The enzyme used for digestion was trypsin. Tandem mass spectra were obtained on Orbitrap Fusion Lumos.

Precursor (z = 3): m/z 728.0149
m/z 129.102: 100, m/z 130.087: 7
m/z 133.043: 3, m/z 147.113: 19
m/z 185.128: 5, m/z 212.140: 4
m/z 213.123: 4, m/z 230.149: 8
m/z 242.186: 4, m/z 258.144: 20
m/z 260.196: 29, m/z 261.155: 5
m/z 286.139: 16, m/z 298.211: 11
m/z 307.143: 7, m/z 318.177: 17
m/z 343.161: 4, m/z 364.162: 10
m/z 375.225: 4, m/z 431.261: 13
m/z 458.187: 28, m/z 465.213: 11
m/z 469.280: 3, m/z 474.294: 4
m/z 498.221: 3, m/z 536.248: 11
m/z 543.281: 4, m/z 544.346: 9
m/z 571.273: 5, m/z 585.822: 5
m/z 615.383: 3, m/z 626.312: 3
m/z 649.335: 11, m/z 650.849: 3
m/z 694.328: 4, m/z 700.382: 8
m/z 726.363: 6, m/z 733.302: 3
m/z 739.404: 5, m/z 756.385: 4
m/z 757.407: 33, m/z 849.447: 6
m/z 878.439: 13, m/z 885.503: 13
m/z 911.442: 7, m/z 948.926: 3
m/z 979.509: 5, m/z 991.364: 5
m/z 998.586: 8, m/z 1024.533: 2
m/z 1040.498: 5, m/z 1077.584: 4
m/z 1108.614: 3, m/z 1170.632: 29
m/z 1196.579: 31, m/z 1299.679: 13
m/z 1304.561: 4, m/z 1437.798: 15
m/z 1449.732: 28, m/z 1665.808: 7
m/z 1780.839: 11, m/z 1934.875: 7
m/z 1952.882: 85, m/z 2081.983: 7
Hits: {"TKGDDTDTRDDISILATGC[+57.0215]K": 0.99}
Mods: carbamidomethylation on C19
Elemental formula: C87H148N26O37S
Monoisotopic mass: 2181.0219 Da
Precursor mass error: +0.4 ppm
Intensity explained: 47%
Cleavages seen: 12 of 19
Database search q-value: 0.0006
Peak assignments: 129.102 is y1-H2O, 130.087 is y1-NH3, 133.043 is C(cam) immonium, 147.113 is y1, 212.140 is b2-H2O, 213.123 is b2-NH3, 230.149 is b2, 298.211 is int. ILA, 307.143 is y2, 364.162 is y3, 465.213 is y4, 536.248 is y5, 649.335 is y6, 694.328 is y19 3+, 733.302 is b7, 849.447 is y8, 1449.732 is y13, 1665.808 is y15, 1780.839 is y16, 1934.875 is y18-H2O, 1952.882 is y18